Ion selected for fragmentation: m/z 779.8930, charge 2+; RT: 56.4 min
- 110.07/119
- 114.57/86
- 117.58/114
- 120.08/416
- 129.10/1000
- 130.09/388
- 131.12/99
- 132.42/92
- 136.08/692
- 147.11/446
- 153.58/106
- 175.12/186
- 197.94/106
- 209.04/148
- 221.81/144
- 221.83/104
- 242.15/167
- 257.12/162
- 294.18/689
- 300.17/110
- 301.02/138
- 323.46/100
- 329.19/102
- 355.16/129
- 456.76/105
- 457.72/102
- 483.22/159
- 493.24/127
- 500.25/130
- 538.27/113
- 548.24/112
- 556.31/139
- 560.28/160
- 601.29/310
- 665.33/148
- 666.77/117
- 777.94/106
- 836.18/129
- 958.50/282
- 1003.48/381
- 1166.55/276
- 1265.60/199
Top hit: KGNATEPFSAYVFK, strong, 90%
Theoretical neutral mass: 1557.7827 Da; Precursor mass error: -7.2 ppm; Share of listed intensity explained: 64%; Bonds covered: 6 of 13; Protein match: Elongation factor G (fusA, A0A0K2GC98); Neutral mass: 1557.771 Da; Order not fixed by the main ion series: K1-N3, A4-E6, P7-A10
Fragment ions: 120.08 -> immonium F | 129.10 -> y1-H2O | 130.09 -> y1-NH3 | 136.08 -> immonium Y | 147.11 -> y1 | 294.18 -> y2 | 300.17 -> b3 | 457.72 -> b9-H2O²⁺ | 493.24 -> b10-H2O²⁺ | 556.31 -> y4 | 601.29 -> b6 | 665.33 -> PFSAYV internal | 958.50 -> y8 | 1003.48 -> b10 | 1166.55 -> b11 | 1265.60 -> b12

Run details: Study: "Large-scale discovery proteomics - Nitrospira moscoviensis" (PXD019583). Organism: Nitrospira moscoviensis. The protease used was trypsin. Instrument = Q Exactive.